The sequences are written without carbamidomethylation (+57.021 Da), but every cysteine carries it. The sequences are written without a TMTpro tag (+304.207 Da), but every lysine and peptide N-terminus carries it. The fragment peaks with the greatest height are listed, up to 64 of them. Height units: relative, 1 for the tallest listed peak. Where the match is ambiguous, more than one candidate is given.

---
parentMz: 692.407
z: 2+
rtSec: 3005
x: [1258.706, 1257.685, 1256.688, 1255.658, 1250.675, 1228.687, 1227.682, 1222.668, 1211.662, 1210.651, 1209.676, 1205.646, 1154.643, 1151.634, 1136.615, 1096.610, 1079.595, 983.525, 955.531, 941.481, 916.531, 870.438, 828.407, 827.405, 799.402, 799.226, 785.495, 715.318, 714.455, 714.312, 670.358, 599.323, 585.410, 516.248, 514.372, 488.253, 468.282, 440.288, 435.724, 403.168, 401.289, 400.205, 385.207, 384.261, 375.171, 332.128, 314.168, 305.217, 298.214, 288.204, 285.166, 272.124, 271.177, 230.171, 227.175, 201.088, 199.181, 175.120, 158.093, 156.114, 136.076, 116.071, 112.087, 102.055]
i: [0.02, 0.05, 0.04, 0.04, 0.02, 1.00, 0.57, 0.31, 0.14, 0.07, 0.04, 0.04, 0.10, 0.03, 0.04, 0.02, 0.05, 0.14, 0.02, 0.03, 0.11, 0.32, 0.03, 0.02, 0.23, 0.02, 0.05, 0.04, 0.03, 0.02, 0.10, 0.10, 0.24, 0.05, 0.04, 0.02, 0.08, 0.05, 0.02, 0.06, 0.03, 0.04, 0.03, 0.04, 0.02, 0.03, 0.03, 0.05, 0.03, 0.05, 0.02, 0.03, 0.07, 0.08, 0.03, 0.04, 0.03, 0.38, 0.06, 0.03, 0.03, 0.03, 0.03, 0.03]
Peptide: YMAEALLLR, secure
Modified residues: only the fixed ones
Molecular formula: C57[13C]7H107N13[15N]2O16S
Calculated mass: 1382.7916 Da
Explained intensity: 44%
Cleavages seen: 8 of 8
Precursor neutral mass: 1382.799 Da
Order not shown by the fragments: none
Peak annotations: 102.055 = imm. E, 112.087 = imm. R-NH3, 136.076 = imm. Y, 158.093 = y1-NH3, 175.120 = y1, 271.177 = y2-NH3, 272.124 = int AEA, 288.204 = y2, 298.214 = int ALL, 305.217 = intact tag, 332.128 = int MAE, 384.261 = y3-NH3, 385.207 = int AEAL, 401.289 = y3, 403.168 = int MAEA, 440.288 = a1, 468.282 = b1, 514.372 = y4, 585.410 = y5, 599.323 = b2, 670.358 = b3, 714.455 = y6, 785.495 = y7, 799.402 = b4, 870.438 = b5, 916.531 = y8, 955.531 = a6, 983.525 = b6, 1096.610 = b7

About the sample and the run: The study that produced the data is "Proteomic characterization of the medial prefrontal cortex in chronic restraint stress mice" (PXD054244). Sample from Mus musculus. Recorded for this sample: material: medial prefrontal cortex. The protein sample was treated with trypsin for digestion. Source instrument: Orbitrap Fusion Lumos.